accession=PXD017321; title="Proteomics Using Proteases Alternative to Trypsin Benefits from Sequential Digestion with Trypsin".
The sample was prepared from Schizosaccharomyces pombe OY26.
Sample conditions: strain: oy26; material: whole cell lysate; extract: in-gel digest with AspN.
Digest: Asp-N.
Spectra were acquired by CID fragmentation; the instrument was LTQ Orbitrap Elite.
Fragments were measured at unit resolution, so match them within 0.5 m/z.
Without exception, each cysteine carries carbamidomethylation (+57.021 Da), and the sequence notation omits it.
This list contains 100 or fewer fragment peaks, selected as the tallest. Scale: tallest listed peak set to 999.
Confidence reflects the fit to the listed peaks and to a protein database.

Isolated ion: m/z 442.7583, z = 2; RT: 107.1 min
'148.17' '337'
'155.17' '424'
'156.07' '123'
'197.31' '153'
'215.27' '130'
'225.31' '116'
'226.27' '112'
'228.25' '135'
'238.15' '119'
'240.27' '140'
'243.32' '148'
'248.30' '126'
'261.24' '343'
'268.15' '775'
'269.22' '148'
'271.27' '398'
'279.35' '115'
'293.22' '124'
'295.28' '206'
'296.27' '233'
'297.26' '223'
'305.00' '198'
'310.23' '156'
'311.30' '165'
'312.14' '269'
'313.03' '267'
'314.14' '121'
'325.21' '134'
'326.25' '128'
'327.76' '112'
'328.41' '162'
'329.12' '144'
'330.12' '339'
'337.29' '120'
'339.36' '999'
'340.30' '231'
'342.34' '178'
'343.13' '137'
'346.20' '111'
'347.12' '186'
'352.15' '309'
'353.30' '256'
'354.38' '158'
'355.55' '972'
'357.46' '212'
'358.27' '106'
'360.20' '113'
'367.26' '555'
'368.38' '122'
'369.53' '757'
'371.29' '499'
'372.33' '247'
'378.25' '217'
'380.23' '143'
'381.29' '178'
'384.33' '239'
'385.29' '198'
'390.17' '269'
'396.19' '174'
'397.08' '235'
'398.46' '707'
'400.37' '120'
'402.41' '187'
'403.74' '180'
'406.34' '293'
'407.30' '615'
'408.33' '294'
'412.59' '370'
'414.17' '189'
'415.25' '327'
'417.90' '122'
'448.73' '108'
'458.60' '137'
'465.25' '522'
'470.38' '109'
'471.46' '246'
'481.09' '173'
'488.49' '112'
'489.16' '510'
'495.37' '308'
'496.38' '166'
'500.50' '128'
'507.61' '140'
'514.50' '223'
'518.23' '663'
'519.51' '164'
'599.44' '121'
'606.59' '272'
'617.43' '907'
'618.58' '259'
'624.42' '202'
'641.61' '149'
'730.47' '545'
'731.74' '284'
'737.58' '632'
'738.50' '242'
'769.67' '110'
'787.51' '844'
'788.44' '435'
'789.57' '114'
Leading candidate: PGLVKELE
Confidence in the match: very high
Mods: none; Explained intensity: 30%; Cleavages seen: 7 of 7; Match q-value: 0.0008; Protein: ATP-dependent 6-phosphofructokinase (pfk1, O42938); Position in protein: 312-319; Observed mass: 883.502 Da; Residues the ladder does not order: none
Fragment matches: 148.17: y1, 155.17: b2, 240.27: a3, 261.24: y2, 268.15: b3, 367.26: b4, 368.38: b4 iso1, 390.17: y3, 495.37: b5, 518.23: y4, 599.44: y5-H2O, 617.43: y5, 618.58: y5 iso1, 624.42: b6, 730.47: y6, 737.58: b7, 738.50: b7 iso1, 787.51: y7, 788.44: y7 iso1